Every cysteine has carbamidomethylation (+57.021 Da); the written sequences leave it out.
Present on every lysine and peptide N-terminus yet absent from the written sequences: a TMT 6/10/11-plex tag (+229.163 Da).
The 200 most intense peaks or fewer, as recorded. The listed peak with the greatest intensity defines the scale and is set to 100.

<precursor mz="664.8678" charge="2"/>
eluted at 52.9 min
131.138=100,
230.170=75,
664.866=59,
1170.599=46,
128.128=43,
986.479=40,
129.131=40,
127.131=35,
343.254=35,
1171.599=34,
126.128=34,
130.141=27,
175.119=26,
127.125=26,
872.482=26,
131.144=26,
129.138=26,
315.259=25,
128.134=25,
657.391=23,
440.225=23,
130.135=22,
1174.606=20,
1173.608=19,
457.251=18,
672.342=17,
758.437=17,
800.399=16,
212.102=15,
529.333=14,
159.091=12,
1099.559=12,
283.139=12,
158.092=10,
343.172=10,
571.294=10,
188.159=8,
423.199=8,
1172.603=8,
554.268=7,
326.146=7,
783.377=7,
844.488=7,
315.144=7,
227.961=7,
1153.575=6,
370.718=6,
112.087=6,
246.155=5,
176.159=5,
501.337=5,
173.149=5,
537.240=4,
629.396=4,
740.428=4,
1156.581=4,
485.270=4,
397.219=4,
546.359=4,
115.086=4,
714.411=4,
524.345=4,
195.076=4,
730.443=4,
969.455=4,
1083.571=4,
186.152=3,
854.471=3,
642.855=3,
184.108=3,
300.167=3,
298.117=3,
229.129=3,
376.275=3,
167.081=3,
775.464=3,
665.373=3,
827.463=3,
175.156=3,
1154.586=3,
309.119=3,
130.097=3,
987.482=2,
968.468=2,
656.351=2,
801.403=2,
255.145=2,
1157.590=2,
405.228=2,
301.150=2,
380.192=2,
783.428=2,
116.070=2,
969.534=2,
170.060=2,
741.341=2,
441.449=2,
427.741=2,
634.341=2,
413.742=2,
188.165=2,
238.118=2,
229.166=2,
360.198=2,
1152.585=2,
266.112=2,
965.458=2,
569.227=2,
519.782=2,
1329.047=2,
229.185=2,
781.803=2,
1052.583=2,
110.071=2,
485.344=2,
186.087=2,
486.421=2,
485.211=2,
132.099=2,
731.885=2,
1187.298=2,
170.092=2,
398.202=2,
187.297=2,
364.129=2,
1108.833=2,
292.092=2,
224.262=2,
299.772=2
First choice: LWQTNPNAR
ID confidence: 0.99
Modified residues: only the fixed ones; Molecular formula: C56[13C]4H94N17[15N]O16; Calculated monoisotopic mass: 1327.7200 Da; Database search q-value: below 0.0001; Source protein: LD17611p (U3-55K, Q8MSW9); Position in protein: 414-422; Precursor neutral mass: 1327.721 Da
Fragment ions:
- tag reporter, 131.138
- intact tag, 230.170
- p^2+, 664.866
- tag reporter, 128.128
- y8, 986.479
- tag reporter, 129.131
- tag reporter, 127.131
- b1, 343.254
- tag reporter, 126.128
- tag reporter, 130.141
- y1, 175.119
- tag reporter, 127.125
- b5, 872.482
- tag reporter, 131.144
- tag reporter, 129.138
- a1, 315.259
- tag reporter, 128.134
- b3, 657.391
- y4-NH3, 440.225
- tag reporter, 130.135
- y4, 457.251
- y6, 672.342
- b4, 758.437
- y7, 800.399
- int(NP), 212.102
- b2, 529.333
- immonium W, 159.091
- int(PNA), 283.139
- y1-NH3, 158.092
- y3-NH3, 343.172
- y5, 571.294
- y5-NH3, 554.268
- int(NPN), 326.146
- y7-NH3, 783.377
- a5, 844.488
- int(WQ), 315.144
- immonium R-NH3, 112.087
- y2, 246.155
- a2, 501.337
- a3, 629.396
- b4-H2O, 740.428
- a4, 730.443
- y8-NH3, 969.455
- b7, 1083.571
- b5-H2O, 854.471
- int(NP-CO), 184.108
- y4^2+, 229.129
- p^2+ isotope, 665.373
- y8 isotope, 987.482
- y8-H2O, 968.468
- p-NH3^2+, 656.351
- y7 isotope, 801.403
- b6, 969.534
- y3, 360.198
- int(NA), 186.087

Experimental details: The sample originates from Drosophila melanogaster. Enzyme: trypsin. The mass spectrometer used was Orbitrap Fusion, with HCD as the fragmentation method.